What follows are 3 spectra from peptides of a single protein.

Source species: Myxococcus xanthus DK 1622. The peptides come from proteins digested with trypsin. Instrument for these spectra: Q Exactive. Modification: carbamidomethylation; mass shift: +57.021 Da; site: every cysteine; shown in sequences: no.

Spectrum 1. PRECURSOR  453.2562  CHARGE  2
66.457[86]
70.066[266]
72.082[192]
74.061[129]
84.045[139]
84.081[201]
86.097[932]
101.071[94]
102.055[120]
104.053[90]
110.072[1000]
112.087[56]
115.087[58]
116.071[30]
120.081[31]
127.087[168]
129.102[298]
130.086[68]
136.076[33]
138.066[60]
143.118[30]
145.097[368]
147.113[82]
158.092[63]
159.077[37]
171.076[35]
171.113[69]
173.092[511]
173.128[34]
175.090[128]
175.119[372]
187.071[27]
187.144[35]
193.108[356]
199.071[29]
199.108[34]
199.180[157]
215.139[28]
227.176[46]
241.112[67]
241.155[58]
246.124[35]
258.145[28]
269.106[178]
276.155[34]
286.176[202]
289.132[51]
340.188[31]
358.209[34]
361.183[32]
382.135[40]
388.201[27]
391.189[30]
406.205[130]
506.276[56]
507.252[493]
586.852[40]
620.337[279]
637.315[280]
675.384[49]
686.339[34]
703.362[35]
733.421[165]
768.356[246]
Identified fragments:
ion	m/z
a1	74.06
imm(L/I)	86.10
imm(R-17)	112.09
a2	145.10
y1-17	158.09
TG internal	159.08
b2	173.09
y1	175.12
IT-28 internal	187.14
LI-28 internal	199.18
IT internal	215.14
LI internal	227.18
b3	286.18
y7-18^2	358.21
y4	406.21
y5	507.25
y6	620.34
y7	733.42
Ranked matches:
1. TALITGSSR 99%

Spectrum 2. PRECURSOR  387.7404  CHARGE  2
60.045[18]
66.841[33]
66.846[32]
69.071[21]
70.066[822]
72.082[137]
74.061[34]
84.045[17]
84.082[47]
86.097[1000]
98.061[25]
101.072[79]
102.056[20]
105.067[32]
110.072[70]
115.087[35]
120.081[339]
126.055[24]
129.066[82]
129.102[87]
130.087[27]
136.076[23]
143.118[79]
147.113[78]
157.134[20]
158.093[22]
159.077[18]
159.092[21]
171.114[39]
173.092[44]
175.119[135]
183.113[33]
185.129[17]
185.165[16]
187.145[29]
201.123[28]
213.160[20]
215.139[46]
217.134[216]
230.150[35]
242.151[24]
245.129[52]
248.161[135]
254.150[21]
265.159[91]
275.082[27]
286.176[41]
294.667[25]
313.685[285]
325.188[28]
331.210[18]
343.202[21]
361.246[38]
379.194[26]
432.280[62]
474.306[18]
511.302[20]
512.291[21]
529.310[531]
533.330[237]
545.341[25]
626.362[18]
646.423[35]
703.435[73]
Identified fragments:
ion	m/z
imm(T)	74.06
imm(K-17)	84.08
imm(L/I)	86.10
a2	101.07
b2	129.07
y1-18	129.10
y1-17	130.09
y1	147.11
y2-18	230.15
b3	242.15
y2	248.16
ITA internal	286.18
b4-18	325.19
b4	343.20
y3	361.25
y4	432.28
y5	533.33
y7	703.44
Ranked matches:
1. AGITALTK 99%

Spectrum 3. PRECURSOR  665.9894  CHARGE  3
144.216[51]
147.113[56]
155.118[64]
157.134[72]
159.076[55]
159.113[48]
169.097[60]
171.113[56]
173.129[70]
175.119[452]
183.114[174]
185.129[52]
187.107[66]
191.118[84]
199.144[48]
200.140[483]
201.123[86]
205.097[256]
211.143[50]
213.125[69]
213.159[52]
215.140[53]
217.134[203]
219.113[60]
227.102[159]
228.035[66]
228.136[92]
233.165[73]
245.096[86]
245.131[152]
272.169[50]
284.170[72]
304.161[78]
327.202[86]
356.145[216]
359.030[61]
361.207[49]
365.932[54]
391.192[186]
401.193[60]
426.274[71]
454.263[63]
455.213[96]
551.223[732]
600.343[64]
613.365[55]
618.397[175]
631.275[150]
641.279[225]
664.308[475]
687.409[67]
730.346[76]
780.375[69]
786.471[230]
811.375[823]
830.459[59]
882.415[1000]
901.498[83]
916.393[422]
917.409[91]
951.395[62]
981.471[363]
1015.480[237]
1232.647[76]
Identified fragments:
ion	m/z
AP internal	169.10
VA internal	171.11
y1	175.12
AF-28 internal	191.12
VV internal	199.14
b2	205.10
AF internal	219.11
PE internal	227.10
y2	304.16
PEE internal	356.15
y3	391.19
PEEV internal	455.21
y4	551.22
b6	631.28
PEEVAD internal	641.28
y5	664.31
b7	730.35
y6	811.38
y7	882.42
b9	916.39
y8	981.47
b10	1015.48
Ranked matches:
1. FGAPEEVADVVAFLCSER 99%

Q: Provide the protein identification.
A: 3-oxoacyl-(Acyl-carrier-protein) reductase (MXAN_6909, Q1CX50).

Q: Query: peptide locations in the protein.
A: TALITGSSR (9-17), AGITALTK (161-168), FGAPEEVADVVAFLCSER (220-237).

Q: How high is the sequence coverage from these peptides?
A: The sequence coverage is 35 of 256 residues, equal to 14%.